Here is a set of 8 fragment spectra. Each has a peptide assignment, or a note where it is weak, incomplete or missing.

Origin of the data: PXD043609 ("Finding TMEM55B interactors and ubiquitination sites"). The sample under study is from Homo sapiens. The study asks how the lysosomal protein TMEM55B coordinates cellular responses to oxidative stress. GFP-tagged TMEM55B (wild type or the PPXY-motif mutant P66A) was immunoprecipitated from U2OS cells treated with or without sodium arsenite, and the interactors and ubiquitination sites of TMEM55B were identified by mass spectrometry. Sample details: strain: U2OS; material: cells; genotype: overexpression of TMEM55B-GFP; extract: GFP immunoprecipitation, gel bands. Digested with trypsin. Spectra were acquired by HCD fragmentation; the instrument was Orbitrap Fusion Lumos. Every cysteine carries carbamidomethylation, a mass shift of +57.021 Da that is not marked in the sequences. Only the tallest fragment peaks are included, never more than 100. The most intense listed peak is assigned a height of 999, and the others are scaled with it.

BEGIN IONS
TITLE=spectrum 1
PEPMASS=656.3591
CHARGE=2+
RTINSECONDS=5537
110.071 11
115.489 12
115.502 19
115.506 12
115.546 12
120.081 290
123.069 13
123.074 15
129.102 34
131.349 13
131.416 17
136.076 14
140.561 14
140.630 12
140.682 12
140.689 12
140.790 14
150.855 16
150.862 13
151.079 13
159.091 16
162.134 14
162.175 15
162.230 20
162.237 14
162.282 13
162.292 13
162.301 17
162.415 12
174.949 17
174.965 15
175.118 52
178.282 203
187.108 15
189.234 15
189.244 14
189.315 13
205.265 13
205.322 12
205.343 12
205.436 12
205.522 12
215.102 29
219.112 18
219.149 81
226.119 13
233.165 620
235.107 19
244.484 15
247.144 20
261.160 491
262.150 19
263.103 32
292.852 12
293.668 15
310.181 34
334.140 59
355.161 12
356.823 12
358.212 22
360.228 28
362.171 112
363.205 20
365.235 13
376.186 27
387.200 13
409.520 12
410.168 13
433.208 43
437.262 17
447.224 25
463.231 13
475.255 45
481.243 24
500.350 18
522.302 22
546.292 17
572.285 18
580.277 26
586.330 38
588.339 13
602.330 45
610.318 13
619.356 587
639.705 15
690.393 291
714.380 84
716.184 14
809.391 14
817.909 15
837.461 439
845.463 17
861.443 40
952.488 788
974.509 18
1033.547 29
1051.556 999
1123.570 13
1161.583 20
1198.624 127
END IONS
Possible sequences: {"IFVDFAPFLSR": "99%"}
Mods: none
Formula: C65H94N14O15
Explained intensity: 80%
Explained peaks: y9 1051.556 | y8 952.488 | a2 233.165 | y5 619.356 | b2 261.160 | y7 837.461 | y6 690.393 | imm F 120.081 | y10 1198.624 | FVD internal 362.171 | FV-CO internal 219.149 | DFA internal 334.140 | y1 175.118 | b4 475.255 | y5-NH3 602.330 | VDFA internal 433.208 | y5 2+ 310.181 | DF internal 263.103 | y9-H2O 1033.547 | VD internal 215.102 | b3 360.228 | y3-NH3 358.212 | y4 522.302 | FV internal 247.144 | DF-CO internal 235.107 | y2 262.150 | FA internal 219.112 | VD-CO internal 187.108 | FAPF internal 463.231

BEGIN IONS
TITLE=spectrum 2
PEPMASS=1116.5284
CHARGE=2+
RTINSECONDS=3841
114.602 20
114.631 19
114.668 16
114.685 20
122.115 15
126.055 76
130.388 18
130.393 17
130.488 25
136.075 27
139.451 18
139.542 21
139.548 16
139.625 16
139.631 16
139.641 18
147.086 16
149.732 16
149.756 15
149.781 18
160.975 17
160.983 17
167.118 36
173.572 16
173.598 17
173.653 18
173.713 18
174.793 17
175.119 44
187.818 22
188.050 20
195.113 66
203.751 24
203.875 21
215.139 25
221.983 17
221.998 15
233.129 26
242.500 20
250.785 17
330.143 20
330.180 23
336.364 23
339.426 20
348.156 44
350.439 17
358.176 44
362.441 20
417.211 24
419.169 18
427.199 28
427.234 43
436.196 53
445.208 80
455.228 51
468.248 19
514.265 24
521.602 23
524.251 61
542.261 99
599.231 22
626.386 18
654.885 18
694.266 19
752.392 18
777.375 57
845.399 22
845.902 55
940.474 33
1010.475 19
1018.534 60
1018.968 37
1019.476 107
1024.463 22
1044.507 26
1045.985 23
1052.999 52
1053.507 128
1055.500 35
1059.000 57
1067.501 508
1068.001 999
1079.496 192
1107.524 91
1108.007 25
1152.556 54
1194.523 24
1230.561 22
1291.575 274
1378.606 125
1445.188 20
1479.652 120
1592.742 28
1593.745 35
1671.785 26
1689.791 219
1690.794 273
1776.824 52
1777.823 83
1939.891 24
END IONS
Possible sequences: {"M(ox)PLSPPAQGDPGEPSPCRPPK with an M+1 precursor": "45%", "anything else": "55%"}
Explained peaks: y16 13C 1690.794 | y16 1689.791 | b5 542.261 | b4 445.208 | b5-H2O 524.251 | y16 2+ 13C 845.902 | b3 358.176 | y15 13C 1593.745 | b4-H2O 427.199 | y15 1592.742 | y16-H2O 1671.785 | a5 514.265 | a4 417.211 | a3 330.180 | y16 2+ 845.399

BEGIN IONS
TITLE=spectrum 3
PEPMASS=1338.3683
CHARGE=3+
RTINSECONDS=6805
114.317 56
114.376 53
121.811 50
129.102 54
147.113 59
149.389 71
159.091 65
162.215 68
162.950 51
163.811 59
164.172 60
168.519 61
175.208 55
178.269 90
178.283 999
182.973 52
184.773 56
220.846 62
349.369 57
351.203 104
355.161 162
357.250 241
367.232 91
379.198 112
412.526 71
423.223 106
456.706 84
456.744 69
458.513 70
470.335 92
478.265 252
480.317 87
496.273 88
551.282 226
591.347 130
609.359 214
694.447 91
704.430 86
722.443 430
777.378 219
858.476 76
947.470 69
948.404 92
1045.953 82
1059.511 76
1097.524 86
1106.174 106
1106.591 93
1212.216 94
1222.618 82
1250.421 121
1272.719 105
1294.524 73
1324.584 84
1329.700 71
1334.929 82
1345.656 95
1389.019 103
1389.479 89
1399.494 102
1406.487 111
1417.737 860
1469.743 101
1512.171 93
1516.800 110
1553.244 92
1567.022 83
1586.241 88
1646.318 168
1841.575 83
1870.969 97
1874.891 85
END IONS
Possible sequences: {"EPGLVLLPPVEQPEPTTWTGPEQVPVDTFSWDLPIK with an M+1 precursor": "85%", "anything else": "15%"}
Mods: none
Formula: C188H283N41O56
Explained intensity: 44%
Explained peaks: y12 1417.737 | b7 722.443 | b5-H2O 478.265 | y3 357.250 | PPVEQ internal 551.282 | b6 609.359 | EQP internal 355.161 | b6-H2O 591.347 | b4-H2O 379.198 | y13 1516.800 | PPVE internal 423.223 | b12 1272.719 | y16 1870.969 | y9 1106.591 | y4 470.335 | a7 694.447 | PGLV internal 367.232 | b5 496.273 | PGLVL internal 480.317 | b7-H2O 704.430 | y7 858.476 | imm W 159.091 | y1 147.113 | y1-H2O 129.102

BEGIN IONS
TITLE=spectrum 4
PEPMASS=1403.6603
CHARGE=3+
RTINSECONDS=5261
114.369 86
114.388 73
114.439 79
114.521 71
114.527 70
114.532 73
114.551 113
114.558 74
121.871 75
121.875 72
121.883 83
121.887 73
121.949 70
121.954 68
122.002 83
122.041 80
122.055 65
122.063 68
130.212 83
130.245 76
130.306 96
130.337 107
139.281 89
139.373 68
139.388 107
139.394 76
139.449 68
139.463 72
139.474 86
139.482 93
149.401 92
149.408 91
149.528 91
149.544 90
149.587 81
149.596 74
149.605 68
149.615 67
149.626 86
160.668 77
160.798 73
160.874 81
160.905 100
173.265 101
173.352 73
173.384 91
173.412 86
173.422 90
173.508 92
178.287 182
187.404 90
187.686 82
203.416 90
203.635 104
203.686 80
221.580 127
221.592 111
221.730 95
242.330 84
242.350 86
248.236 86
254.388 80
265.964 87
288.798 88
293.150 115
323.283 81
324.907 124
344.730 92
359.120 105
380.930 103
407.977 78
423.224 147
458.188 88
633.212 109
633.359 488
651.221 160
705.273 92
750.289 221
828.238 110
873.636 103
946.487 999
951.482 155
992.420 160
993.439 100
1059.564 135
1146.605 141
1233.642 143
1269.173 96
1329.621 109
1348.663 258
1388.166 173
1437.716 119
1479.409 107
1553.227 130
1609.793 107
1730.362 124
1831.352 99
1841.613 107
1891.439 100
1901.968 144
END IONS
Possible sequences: {"AGDDYEVLELDDVPKENSSGSSPLDQ(deam)VDSSLPSEPIFEK": "65%", "AGDDYEVLELDDVPKENSSGSSPLDQVDSSLPSEPIFEK with an M+1 precursor": "10%", "AGDDYEVLELDDVPKEN(deam)SSGSSPLDQVDSSLPSEPIFEK": "10%", "anything else": "15%"}
Explained peaks, taking the likeliest candidate: y8 946.487 | y5 633.359 | y12 1348.663 | b7 750.289 | y26 2+ 1388.166 | b6 651.221 | b9 992.420 | y17 2+ 951.482 | y3 423.224 | y17 1901.968 | y11 1233.642 | y10 1146.605 | y9 1059.564 | y32 2+ 1730.362 | y27 2+ 1437.716 | b6-H2O 633.212 | b4 359.120

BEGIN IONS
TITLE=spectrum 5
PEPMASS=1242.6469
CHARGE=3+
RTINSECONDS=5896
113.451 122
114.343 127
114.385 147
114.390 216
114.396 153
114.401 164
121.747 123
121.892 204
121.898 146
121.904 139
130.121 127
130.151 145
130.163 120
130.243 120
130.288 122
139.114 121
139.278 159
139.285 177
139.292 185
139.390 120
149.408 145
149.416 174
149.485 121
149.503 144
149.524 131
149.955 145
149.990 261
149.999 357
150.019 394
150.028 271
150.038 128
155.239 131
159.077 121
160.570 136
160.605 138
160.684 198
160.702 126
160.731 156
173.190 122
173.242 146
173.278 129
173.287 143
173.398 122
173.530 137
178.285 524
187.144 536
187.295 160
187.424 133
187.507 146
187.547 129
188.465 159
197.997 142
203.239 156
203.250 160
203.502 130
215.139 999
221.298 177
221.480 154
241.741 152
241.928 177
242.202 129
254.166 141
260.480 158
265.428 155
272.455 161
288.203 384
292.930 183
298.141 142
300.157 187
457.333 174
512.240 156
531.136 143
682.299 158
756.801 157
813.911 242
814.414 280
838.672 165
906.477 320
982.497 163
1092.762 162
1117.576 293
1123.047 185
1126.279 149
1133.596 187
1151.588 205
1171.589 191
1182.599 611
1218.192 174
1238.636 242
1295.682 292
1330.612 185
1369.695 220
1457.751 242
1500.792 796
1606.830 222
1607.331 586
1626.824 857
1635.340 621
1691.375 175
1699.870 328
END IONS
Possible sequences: no reliable match

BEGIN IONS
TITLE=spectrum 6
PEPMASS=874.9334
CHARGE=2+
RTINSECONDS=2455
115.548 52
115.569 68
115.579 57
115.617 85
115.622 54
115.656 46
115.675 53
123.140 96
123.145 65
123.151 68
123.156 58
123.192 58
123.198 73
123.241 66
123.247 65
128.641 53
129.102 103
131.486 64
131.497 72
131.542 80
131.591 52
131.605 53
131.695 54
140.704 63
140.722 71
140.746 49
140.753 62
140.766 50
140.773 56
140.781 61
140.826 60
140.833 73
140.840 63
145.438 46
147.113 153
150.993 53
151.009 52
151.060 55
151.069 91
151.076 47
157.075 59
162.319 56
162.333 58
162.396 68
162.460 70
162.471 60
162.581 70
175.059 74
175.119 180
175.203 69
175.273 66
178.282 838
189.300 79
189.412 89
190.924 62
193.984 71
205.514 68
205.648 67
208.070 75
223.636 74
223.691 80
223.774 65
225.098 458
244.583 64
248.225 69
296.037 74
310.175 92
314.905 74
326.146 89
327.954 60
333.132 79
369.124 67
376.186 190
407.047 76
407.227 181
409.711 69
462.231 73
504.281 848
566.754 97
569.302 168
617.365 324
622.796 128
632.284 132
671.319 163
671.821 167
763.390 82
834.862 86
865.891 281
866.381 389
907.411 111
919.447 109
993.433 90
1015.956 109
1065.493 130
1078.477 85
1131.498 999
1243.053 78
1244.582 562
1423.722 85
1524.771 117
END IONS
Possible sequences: {"SHTCFNRLDLPPYK with an M+1 precursor": "99%"}
Mods: only the fixed ones
Formula: C78H118N22O22S
Explained intensity: 35%
Explained peaks: b9 1131.498 | y4 504.281 | b10 1244.582 | b2 225.098 | y5 617.365 | y3 407.227 | b11 2+ 13C 671.821 | b11 2+ 671.319 | y1 147.113 | b10 2+ 622.796 | y1-H2O 129.102 | y2 310.175 | b3 326.146

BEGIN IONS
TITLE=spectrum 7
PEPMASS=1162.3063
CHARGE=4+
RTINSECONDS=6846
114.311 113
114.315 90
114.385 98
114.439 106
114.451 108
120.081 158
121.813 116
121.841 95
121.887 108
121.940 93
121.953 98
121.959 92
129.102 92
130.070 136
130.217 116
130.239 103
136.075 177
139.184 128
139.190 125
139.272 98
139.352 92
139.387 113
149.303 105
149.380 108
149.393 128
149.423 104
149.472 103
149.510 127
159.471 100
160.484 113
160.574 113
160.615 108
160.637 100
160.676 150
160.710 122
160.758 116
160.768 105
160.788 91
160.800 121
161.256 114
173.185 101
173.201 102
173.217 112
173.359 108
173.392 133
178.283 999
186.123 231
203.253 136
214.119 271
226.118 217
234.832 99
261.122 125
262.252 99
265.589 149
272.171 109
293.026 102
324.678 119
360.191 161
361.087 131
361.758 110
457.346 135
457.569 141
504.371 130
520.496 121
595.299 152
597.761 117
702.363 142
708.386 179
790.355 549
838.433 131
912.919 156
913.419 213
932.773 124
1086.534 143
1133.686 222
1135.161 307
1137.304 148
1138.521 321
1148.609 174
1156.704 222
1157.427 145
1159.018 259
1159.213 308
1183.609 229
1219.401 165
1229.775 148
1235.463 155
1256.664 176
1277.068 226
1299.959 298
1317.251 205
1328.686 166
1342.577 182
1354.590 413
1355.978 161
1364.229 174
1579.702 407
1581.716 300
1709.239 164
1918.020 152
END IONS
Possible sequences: {"NVQPYVVYEEVTNVWINVHDIFYPFPQSEGEDELCFLR with an M+1 precursor": "50%", "anything else": "50%"}
Explained peaks: y13 2+ 790.355 | y11 1354.590 | y13 1579.702 | y9 1138.521 | b2 214.119 | a2 186.123 | y5 708.386 | imm Y 136.075 | imm F 120.081 | y4 595.299

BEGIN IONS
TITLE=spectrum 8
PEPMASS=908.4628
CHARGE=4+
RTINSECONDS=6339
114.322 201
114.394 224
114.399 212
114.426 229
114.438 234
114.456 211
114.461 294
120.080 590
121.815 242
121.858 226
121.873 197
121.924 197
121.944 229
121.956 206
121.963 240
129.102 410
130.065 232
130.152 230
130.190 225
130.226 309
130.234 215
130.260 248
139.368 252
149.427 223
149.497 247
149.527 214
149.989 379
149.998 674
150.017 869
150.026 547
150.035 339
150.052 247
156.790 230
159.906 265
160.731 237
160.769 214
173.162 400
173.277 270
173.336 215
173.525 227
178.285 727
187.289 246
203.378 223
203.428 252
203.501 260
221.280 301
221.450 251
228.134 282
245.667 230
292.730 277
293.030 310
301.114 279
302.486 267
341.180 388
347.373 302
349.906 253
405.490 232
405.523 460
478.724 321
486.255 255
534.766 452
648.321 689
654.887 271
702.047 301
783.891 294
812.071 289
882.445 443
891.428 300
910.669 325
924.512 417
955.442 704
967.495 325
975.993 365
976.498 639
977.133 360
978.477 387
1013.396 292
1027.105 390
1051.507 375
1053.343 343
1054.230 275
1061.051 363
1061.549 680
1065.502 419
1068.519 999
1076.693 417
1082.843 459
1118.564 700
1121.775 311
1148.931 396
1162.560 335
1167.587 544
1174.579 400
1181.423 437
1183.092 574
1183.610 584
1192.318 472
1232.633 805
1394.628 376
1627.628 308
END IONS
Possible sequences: {"QLNHFWEIVVQDGITLITKEEASGSSVTAEEAK with an M+1 precursor": "85%", "anything else": "15%"}
Mods: none
Formula: C160H253N41O55
Explained intensity: 28%
Explained peaks: b8 1068.519 | b7 955.442 | y22 2+ 1118.564 | y6 648.321 | y21 2+ 13C 1061.549 | y19 2+ 13C 976.498 | imm F 120.080 | b9 1167.587 | b8 2+ 534.766 | b15-NH3 2+ 882.445 | y11 1065.502 | y1-H2O 129.102 | y10 978.477 | y14 1394.628 | b8-NH3 1051.507 | y19 2+ 975.993 | y21 2+ 1061.051 | y19-NH3 2+ 967.495 | b13 2+ 783.891 | QDG internal 301.114